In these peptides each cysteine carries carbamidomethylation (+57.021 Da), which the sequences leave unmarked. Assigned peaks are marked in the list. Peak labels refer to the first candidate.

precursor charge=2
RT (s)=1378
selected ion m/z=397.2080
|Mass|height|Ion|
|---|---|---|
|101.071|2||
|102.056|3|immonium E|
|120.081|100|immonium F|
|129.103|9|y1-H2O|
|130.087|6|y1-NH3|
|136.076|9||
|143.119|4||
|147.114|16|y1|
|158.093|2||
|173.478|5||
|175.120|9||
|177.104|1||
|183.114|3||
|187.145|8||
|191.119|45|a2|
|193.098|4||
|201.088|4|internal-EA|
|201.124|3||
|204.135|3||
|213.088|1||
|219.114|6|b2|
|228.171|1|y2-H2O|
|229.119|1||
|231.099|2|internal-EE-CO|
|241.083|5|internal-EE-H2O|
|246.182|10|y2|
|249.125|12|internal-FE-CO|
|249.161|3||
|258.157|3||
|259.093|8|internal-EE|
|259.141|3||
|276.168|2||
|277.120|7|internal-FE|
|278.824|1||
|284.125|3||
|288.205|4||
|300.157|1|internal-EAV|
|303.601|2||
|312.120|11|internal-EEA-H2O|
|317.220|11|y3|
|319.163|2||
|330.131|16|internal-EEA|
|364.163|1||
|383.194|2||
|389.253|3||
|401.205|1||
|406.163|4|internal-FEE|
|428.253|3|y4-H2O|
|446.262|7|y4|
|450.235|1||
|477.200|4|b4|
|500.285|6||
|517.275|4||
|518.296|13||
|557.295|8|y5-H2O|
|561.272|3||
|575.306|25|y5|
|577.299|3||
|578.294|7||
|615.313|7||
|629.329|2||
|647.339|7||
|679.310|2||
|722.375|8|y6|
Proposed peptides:
* AFEEAVK, firm
PTMs: none
Chemical formula: C36H56N8O12
Calculated mass: 792.4018 Da
Error: -0.4 ppm
Share of listed intensity explained: 71%
Bond coverage: 6 of 6
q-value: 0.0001
Species: Nitratidesulfovibrio vulgaris
Measured neutral mass: 792.401 Da
Order not fixed by the main ion series: none

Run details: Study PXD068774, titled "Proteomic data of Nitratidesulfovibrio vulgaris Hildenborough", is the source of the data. Sample origin: Nitratidesulfovibrio vulgaris str. Hildenborough. The study examines how the sulfonamide antibiotic sulfamethoxazole (SMX) affects the physiology and proteome of the sulfate-reducing bacterium Nitratidesulfovibrio vulgaris Hildenborough, which transforms SMX anaerobically. Triplicate cultures grown on hydrogen plus acetate with sulfate, with or without 100 µM SMX, and SMX cultures grown with lactate and sulfate were harvested in stationary phase for label-free shotgun proteomics. Experimental condition: strain: Hildenborough DSM 644; material: whole cell pellet; treatment: no sulfamethoxazole; dose: 0 µM; medium: hydrogen, acetate, sulfate; time: day 31, late stationary phase; extract: tryptic digest of crude extract. Peptides were produced with trypsin as the protease. Mass spectrometer: Orbitrap Fusion. Fragmentation method: HCD.